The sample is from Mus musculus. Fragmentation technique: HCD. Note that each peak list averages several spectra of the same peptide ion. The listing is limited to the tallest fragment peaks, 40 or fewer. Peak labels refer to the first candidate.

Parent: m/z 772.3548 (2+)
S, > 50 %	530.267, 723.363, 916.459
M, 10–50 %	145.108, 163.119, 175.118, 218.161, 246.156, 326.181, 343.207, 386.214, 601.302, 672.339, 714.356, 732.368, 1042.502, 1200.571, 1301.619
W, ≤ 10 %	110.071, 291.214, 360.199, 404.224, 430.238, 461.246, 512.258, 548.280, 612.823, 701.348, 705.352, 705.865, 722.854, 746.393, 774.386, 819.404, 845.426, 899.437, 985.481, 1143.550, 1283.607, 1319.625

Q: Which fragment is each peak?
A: whole tag = 145.11, y1 = 175.12, a1 = 218.16, b1 = 246.16, y3-NH3 = 326.18, y3 = 343.21, b3-H2O = 386.21, b3 = 404.22, y4 = 430.24, b4 = 461.25, b5-H3PO4 = 530.27, y6 = 601.30, y7 = 672.34, p-H3PO4 2+ = 723.36, b7-H3PO4 = 774.39, y8 = 819.40, b8-H3PO4 = 845.43, y9-NH3 = 899.44, y9 = 916.46, y10-H3PO4 = 985.48, y11-H3PO4 = 1042.50, y12-H3PO4 = 1143.55, b12-H3PO4 = 1200.57

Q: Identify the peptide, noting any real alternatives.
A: [+144.1021]-TGTGS[+79.9663]PFAGNSPAR - 99%

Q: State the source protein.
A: Zinc finger CCCH domain-containing protein 4 (Zc3h4, Q6ZPZ3), residues 1266 to 1279.

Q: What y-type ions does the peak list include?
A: y1, y3, y4, y6, y7, y8 and y9.

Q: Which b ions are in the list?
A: b1, b3 and b4.